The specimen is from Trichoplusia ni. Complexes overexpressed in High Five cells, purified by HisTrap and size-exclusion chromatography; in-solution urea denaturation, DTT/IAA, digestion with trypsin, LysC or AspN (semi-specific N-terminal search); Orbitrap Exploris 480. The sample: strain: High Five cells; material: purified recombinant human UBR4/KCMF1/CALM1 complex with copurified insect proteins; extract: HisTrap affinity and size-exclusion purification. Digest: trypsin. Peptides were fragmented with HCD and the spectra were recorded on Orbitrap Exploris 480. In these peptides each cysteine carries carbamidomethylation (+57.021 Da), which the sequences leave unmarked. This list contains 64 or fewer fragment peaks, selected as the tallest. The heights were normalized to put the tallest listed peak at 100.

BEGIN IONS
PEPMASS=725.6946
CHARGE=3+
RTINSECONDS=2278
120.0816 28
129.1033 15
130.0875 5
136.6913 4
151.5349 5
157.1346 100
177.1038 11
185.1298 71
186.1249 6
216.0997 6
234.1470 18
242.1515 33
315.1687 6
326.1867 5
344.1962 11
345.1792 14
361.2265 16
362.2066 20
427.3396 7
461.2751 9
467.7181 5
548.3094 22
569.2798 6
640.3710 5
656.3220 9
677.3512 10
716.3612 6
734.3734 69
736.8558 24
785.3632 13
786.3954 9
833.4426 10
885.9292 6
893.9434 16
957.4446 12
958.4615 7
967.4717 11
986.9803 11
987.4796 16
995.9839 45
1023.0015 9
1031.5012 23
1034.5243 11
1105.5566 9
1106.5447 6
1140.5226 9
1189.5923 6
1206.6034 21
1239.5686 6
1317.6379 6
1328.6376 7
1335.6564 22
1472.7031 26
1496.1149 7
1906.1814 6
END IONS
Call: LAGFGSAVHETASNVGESVQSK
Posterior probability: 0.99
Next best: n/a
Calculated monoisotopic mass: 2174.0604 Da | Explained intensity: 81% | Bonds covered: 17 of 21 | Protein: Ankyrin-1-like isoform X1 (LOC113497879, A0A7E5VYS0) | Protein positions: 2181-2202 | Precursor neutral mass: 2174.062 Da
Annotated peaks: 120.0816 is imm(F), 129.1033 is y1-H2O, 130.0875 is y1-NH3, 157.1346 is a2, 185.1298 is b2, 216.0997 is internal QS, 234.1470 is y2, 242.1515 is b3, 315.1687 is internal SVQ, 344.1962 is y3-H2O, 345.1792 is y3-NH3, 362.2066 is y3, 461.2751 is y4, 548.3094 is y5, 677.3512 is y6, 716.3612 is y7-H2O, 734.3734 is y7, 736.8558 is y14²⁺, 786.3954 is y15²⁺, 833.4426 is y8, 893.9434 is y18²⁺, 958.4615 is y19-H2O²⁺, 967.4717 is y19²⁺, 986.9803 is y20-H2O²⁺, 987.4796 is y20-NH3²⁺, 995.9839 is y20²⁺, 1031.5012 is y21²⁺, 1034.5243 is y10, 1105.5566 is y11, 1206.6034 is y12, 1317.6379 is y13-H2O, 1335.6564 is y13, 1472.7031 is y14